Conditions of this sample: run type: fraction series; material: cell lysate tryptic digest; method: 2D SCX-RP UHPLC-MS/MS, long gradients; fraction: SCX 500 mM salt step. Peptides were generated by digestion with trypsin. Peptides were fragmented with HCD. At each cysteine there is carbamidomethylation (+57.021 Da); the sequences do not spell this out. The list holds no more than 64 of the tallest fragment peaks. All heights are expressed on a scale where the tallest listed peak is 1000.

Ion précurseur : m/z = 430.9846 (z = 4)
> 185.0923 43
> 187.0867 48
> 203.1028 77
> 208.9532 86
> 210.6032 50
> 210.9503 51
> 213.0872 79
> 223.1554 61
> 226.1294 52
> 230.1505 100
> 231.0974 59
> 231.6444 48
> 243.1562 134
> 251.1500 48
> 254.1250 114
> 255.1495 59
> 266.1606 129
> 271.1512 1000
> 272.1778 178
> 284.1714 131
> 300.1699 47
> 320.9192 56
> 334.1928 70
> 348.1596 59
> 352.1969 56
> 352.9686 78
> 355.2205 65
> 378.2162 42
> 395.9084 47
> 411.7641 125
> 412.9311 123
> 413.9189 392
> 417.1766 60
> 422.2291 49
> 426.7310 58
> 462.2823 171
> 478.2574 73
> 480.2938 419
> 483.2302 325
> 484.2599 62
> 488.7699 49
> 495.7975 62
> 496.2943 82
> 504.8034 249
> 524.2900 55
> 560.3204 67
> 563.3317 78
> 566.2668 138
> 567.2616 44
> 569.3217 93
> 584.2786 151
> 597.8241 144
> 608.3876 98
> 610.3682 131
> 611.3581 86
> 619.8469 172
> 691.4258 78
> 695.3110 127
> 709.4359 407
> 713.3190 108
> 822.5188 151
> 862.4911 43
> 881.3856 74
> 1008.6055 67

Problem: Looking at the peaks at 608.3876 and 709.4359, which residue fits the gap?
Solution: Gap 101.0483: threonine (T), residue mass 101.0477.

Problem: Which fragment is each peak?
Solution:
| m/z | ion |
|---|---|
| 284.1714 | y2 |
| 480.2938 | y4 |
| 608.3876 | y5 |
| 709.4359 | y6 |
| 355.2205 | y6 2+ |
| 822.5188 | y7 |
| 411.7641 | y7 2+ |
| 1008.6055 | y8 |
| 504.8034 | y8 2+ |
| 569.3217 | y9 2+ |
| 619.8469 | y10 2+ |
| 484.2599 | y12 3+ |
| 271.1512 | b2 |
| 483.2302 | b4 |
| 584.2786 | b5 |
| 713.3190 | b6 |
| 266.1606 | y2-H2O |
| 462.2823 | y4-H2O |
| 691.4258 | y6-H2O |
| 495.7975 | y8-H2O 2+ |
| 496.2943 | y8-NH3 2+ |
| 560.3204 | y9-H2O 2+ |
| 254.1250 | b2-NH3 |
| 566.2668 | b5-H2O |
| 695.3110 | b6-H2O |
| 348.1596 | b6-H2O 2+ |
| 881.3856 | b7-H2O |
| 243.1562 | a2 |
| 426.7310 | parent-NH3 4+ |
| 185.0923 | internal-PD-CO |
| 203.1028 | internal-TQ(deam)-CO |
| 213.0872 | internal-PD |
| 230.1505 | internal-TK |
| 231.0974 | internal-TQ(deam) |
| 272.1778 | internal-WI-CO |
| 300.1699 | internal-WI |
| 417.1766 | internal-TQ(deam)W |

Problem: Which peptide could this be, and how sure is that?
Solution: RNPDTQ(deam)WITKPVHK - 0.99

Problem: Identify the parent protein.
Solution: Large ribosomal subunit protein eL15 (RPL15, P61313), residues 144 to 157.

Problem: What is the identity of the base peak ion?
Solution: The signal at m/z 271.1512 corresponds to b2, namely the first 2 residues (RN), charge 1+.

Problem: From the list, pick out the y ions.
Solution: y2, y4, y5, y6, y7, y8, y9, y10 and y12.

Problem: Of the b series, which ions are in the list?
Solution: b2, b4, b5 and b6.